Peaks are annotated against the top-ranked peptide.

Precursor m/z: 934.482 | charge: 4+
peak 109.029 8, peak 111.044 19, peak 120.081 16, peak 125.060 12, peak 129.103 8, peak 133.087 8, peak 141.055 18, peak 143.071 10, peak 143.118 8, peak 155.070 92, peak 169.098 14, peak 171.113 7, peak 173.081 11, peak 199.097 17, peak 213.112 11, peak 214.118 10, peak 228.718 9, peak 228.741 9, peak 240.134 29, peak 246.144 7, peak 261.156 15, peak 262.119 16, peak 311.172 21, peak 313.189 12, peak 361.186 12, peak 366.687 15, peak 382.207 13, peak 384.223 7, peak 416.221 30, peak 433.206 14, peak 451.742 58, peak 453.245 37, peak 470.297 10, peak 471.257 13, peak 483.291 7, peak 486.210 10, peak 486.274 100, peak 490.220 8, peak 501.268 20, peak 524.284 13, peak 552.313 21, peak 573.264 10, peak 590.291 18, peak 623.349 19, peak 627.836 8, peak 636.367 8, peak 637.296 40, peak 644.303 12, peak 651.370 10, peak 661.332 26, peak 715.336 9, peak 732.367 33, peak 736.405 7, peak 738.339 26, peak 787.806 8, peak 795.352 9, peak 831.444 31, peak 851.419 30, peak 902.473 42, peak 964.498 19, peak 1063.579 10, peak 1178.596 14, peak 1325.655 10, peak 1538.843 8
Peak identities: 120.081 is imm(F) | 129.103 is y1-H2O | 214.118 is int AAA | 240.134 is int AAP | 261.156 is y2 | 262.119 is b2 | 311.172 is int AAPA | 313.189 is int AAAV | 361.186 is b3 | 382.207 is int PAAAA | 433.206 is y4 | 453.245 is int PAAAAA | 590.291 is b6 | 637.296 is y6 | 661.332 is b7 | 732.367 is b8 | 738.339 is y7 | 831.444 is b9 | 851.419 is y8 | 902.473 is b10 | 964.498 is y9 | 1063.579 is y10 | 1178.596 is y11 | 1325.655 is y12
Best candidate: [Carbamidomethyl]-FGVSAAAAVAVAAPAAAAAVVEEQTEFDVILTGFGDNK (prob. 35%)

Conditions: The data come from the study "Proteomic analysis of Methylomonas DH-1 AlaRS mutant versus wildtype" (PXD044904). Organism(s): Methylomonas sp. The sample: strain: DH-1; material: cells; medium: nitrate mineral salts medium with 20% methane. Digestion of the proteins employed trypsin. Peptides were fragmented with HCD and the spectra were recorded on Q Exactive Plus.